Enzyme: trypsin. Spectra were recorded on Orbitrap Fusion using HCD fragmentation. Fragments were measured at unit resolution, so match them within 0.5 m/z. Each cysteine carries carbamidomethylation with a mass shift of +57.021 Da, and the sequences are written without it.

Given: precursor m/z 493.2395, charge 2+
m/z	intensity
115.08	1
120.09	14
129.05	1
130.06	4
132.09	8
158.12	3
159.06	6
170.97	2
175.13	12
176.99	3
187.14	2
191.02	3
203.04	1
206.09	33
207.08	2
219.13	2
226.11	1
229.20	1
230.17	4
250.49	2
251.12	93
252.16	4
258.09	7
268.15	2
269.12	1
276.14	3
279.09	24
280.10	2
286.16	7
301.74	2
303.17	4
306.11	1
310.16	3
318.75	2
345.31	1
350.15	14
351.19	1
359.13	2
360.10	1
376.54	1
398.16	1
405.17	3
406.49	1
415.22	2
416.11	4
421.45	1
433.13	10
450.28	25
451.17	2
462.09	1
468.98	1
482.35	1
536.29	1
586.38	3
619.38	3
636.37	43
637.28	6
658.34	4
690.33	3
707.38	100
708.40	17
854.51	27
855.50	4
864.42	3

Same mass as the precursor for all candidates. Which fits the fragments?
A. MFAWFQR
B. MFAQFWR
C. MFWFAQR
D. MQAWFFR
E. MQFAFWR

Candidate A, MFAWFQR.

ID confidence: 99%
Fragment assignments: 120.09 (immonium F), 158.12 (y1-17), 159.06 (immonium W), 175.13 (y1), 251.12 (a2), 279.09 (b2), 286.16 (y2-17), 303.17 (y2), 350.15 (b3), 351.19 (b3 isotope), 450.28 (y3), 451.17 (y3 isotope), 536.29 (b4), 619.38 (y4-17), 636.37 (y4), 637.28 (y4 isotope), 690.33 (y5-17), 707.38 (y5), 708.40 (y5 isotope), 854.51 (y6), 855.50 (y6 isotope)